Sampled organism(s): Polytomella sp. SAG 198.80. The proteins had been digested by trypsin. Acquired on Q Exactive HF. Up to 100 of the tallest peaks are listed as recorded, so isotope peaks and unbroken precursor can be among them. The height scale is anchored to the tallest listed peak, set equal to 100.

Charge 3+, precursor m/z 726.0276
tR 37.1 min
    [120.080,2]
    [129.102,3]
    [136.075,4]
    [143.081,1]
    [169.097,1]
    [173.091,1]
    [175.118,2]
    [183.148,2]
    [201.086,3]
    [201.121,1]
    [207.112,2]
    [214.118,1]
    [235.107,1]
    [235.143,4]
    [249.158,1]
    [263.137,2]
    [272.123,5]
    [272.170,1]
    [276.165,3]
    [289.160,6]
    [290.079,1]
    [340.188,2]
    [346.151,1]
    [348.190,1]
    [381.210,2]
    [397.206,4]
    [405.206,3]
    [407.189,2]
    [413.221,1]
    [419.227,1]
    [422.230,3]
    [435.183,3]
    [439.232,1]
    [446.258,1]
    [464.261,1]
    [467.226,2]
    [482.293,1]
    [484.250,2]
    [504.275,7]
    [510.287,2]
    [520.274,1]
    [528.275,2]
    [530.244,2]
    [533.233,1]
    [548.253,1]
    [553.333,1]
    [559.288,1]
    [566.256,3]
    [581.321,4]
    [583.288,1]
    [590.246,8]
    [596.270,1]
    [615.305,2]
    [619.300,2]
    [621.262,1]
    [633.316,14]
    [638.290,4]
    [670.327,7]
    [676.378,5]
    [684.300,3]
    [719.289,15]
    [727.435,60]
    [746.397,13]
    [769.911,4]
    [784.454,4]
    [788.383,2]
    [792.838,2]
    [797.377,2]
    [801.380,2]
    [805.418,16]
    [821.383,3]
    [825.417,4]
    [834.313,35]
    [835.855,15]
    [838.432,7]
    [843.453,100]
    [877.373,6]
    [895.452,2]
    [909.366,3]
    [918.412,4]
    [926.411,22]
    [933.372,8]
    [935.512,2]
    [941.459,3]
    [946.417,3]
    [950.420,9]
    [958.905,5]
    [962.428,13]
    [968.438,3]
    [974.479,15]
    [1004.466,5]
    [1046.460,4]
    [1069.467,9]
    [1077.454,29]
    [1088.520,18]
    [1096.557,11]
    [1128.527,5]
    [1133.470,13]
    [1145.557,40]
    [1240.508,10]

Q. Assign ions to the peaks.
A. 175.12: y1 +R, 276.17: y2 +T, 405.21: y3 +E, 504.28: y4 +V, 633.32: y5 +E, 746.40: y6 +I, 843.45: y7 +P, 422.23: y7^2+, 974.48: y8 +M, 1145.56: y10 +GN, 201.09: b2 +AE, 272.12: b3 +A, 435.18: b4 +Y, 619.30: b6 +IA, 1088.52: b11, 615.31: y5-18, 413.22: y7-18^2+, 1128.53: y10-17, 173.09: a2, 407.19: a4, 348.19: internal AYI, 419.23: internal AYIA, 136.08: imm Y

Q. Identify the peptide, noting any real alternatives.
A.
- AEAYIAGQNLGNMPIEVETR (almost certain)

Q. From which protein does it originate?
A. Nicotinate-nucleotide pyrophosphorylase [carboxylating] (PPAR00522_LOCUS2048, A0A7S0USH4, Polytomella parva), residues 196 to 215.

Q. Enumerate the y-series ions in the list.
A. y1, y2, y3, y4, y5, y6, y7, y8 and y10.

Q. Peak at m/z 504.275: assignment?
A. m/z 504.275, ion y4, the last 4 residues (VETR), charge 1+.

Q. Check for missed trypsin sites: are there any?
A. Zero missed sites.